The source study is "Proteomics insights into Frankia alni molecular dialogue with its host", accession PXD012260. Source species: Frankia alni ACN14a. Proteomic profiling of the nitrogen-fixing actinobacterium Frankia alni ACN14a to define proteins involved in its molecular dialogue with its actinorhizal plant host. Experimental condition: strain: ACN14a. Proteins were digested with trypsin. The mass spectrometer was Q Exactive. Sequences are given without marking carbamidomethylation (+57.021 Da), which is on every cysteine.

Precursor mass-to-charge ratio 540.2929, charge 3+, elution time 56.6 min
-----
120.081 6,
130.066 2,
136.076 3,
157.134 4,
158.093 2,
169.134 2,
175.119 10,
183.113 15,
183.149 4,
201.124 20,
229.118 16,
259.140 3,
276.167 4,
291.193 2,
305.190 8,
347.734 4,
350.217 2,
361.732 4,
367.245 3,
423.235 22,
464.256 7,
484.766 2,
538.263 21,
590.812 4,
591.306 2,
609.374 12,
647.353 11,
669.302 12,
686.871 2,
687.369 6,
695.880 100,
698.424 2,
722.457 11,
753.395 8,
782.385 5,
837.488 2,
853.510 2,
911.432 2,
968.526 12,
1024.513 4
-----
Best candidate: LDPLRLELMDFTR
Conf.: firm, 99%
Elemental formula: C72H119N19O21S
Theoretical neutral mass: 1617.8549 Da
Precursor mass error: +1.2 ppm
Matched intensity: 81%
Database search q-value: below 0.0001
Source protein: Uncharacterized stress protein (FRAAL4828, Q0RGB9)
Species: Frankia alni
Order not fixed by the main ion series: none
Ions assigned: 175.12 [y1 +R]; 276.17 [y2 +T]; 423.24 [y3 +F]; 538.26 [y4 +D]; 669.30 [y5 +M]; 782.39 [y6 +L]; 911.43 [y7 +E]; 1024.51 [y8 +L]; 590.81 [y9²⁺ +R]; 647.35 [y10²⁺ +L]; 695.88 [y11²⁺ +P]; 464.26 [y11³⁺]; 753.40 [y12²⁺ +D]; 229.12 [b2 +LD]; 837.49 [b7]; 158.09 [y1-NH3]; 259.14 [y2-NH3]; 686.87 [y11-H2O²⁺]; 687.37 [y11-NH3²⁺]; 201.12 [a2]; 367.25 [PLR internal]; 609.37 [PLRLE internal]; 722.46 [PLRLEL internal]; 120.08 [imm. F]